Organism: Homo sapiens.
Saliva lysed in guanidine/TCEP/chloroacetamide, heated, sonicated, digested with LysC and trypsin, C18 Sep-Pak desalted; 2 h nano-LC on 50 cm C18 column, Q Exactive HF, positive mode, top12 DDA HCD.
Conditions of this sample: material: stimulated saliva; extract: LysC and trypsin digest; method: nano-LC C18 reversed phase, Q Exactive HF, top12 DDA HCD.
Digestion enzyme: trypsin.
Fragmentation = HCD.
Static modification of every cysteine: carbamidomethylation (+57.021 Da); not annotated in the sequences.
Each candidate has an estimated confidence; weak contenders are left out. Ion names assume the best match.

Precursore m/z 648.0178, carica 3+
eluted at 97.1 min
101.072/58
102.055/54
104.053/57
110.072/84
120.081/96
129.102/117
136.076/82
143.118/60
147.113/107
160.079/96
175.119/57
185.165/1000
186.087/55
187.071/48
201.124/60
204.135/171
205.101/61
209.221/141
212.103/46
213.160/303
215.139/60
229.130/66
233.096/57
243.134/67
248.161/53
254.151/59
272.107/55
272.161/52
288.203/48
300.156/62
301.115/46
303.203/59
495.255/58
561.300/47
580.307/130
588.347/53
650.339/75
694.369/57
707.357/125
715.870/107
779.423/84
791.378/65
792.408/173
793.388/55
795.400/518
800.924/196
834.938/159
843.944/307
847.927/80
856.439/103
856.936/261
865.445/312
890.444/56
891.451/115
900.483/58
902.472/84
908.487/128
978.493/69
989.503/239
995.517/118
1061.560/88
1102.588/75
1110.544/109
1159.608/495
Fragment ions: y1+ +K at 147.113, y2+ +G at 204.135, y3+ +V at 303.203, y5+ +RE at 588.347, y8+ +NAE at 902.472, y9+ +S at 989.503, y9++ at 495.255, y10+ +L at 1102.588, y11+ +G at 1159.608, y11++ at 580.307, y13++ +N[+0.9840]R at 715.870, y15++ +GI at 800.924, y16++ +E at 865.445, b2+ +VI at 213.160, y1-H2O+ at 129.102, y13-NH3++ at 707.357, y15-NH3++ at 792.408, y16-H2O++ at 856.439, y16-NH3++ at 856.936, a2+ at 185.165, internal NA at 186.087, internal EG at 187.071, internal LS at 201.124, internal IE-CO at 215.139, internal IE at 243.134, internal IEG at 300.156, imm(E) at 102.055
Candidate: VIEGIN[+0.9840]RGLSNAEREVGK
Estimated confidence: moderate
Not ruled out: VIEGINR[+0.9840]GLSNAEREVGK - very low
The doubt is over which residue is modified.
Protein: Suprabasin (SBSN, Q6UWP8); Protein positions: 32-49